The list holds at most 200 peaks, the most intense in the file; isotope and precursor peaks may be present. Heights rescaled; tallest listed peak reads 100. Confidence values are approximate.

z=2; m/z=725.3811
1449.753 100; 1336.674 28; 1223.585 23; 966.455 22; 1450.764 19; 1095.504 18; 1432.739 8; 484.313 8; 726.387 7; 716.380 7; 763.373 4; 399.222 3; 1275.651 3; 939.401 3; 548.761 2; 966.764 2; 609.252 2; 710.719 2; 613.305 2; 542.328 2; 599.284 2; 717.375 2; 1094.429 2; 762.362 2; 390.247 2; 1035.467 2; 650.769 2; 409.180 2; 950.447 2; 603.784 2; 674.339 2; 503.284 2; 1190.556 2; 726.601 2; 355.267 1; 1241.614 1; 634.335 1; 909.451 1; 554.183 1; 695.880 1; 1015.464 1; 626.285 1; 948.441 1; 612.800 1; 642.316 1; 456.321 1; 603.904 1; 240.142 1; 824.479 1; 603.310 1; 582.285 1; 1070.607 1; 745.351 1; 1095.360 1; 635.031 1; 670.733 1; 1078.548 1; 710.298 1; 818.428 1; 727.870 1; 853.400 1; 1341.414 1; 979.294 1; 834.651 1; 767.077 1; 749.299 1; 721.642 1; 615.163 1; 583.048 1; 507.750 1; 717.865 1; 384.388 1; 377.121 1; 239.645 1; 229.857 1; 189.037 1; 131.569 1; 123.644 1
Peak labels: 390.247 y3, 762.362 y6, 909.451 y7, 966.455 y8, 1095.504 y9, 1223.585 y10, 1336.674 y11, 355.267 b3, 484.313 b4, 1275.651 b11, 745.351 y6-NH3, 948.441 y8-H2O, 603.784 y10-NH3++, 716.380 precursor-H2O++, 1449.753 precursor, 1450.764 precursor iso1
Likeliest peptide: LLKEGFENESKR, 99%
PTMs: none
Molecular formula: C63H104N18O21
Calculated monoisotopic mass: 1448.7623 Da
Error: -10.1 ppm
Share of listed intensity explained: 74%
Bonds covered: 8 of 11
From protein: Guanylate-binding protein 2 (GBP2, P32456)
Organism: Homo sapiens

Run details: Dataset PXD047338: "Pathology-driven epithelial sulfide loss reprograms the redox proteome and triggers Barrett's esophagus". The biological material was derived from Homo sapiens. The sample was digested using trypsin. The mass spectrometer was timsTOF Pro 2.